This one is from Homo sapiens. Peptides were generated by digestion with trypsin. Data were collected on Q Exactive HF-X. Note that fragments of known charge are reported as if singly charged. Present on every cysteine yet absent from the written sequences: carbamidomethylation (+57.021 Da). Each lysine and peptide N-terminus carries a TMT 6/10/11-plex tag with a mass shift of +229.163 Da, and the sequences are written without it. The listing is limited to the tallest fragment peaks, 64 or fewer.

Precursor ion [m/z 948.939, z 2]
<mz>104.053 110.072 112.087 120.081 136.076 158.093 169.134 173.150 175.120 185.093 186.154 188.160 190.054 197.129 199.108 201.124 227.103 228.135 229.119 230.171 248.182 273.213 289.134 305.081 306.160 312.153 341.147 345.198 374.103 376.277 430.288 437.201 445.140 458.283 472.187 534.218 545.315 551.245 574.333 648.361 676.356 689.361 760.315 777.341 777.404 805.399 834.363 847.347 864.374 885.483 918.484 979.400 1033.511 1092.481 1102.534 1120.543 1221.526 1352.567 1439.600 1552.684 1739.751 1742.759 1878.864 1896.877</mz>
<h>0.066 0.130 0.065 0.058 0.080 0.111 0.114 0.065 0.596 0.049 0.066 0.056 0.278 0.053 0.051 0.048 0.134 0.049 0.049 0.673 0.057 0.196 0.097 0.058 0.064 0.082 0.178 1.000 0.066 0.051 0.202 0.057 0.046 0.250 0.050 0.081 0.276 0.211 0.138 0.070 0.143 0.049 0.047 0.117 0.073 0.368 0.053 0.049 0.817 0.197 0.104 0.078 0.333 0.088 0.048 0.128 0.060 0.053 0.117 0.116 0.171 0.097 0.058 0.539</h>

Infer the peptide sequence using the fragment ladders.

Given a precursor m/z of 948.939 and a charge of 2+, the neutral mass equals 1895.863 Da.

We read the y series from the C-terminus, starting from water plus a proton (19.018):
y1 175.120: +156.102 = R
y2 306.160: +131.040 = M
y3 437.201: +131.041 = M
y4 551.245: +114.044 = N
y6 777.341: +226.096 = a gap that fits E + P (order open)
y7 864.374: +87.033 = S
y8 979.400: +115.026 = D
y9 1092.481: +113.081 = L/I
y10 1221.526: +129.045 = E
y11 1352.567: +131.041 = M
y12 1439.600: +87.033 = S
y13 1552.684: +113.084 = L/I
What is left from the last y ion to MH+: 344.19 = D with the terminal +229.16

b series (read from the N-terminus; start 1.007, a proton):
b1 345.198: +344.191 = D with the terminal +229.16
b2 458.283: +113.085 = L/I
b3 545.315: +87.032 = S
b4 676.356: +131.041 = M
b5 805.399: +129.043 = E
b6 918.484: +113.085 = L/I
b7 1033.511: +115.027 = D
b8 1120.543: +87.032 = S

Reading, N- to C-terminus: DLSMELDS[gap 226.096]NMMR (unresolved stretches are given as masses). L = Leu or Ile.

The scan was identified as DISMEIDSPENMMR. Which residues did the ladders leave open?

PE weighs 226.095, for the gap of 226.096.
The whole peptide comes to 1895.863 Da, against 1895.863 measured.

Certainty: 99%
Annotation:
345.198,b1
864.374,y7
230.171,tag ion
175.120,y1
1896.877,precursor
805.399,b5
1033.511,b7
545.315,b3
458.283,b2
551.245,y4
430.288,a2
341.147,int. PEN
676.356,b4
227.103,int. PE
1120.543,b8
777.341,y6
1439.600,y12
1552.684,y13
158.093,y1-17
918.484,b6
289.134,y2-17
1092.481,y9
534.218,y4-17
979.400,y8
777.404,a5
648.361,a4
104.053,Imm-M
112.087,Imm-R-17
306.160,y2
1221.526,y10
437.201,y3
1352.567,y11
199.108,int. PE-28
472.187,int. PENM
185.093,int. SP
229.119,int. ID
847.347,y7-17
201.124,int. IS
1102.534,b8-18
760.315,y6-17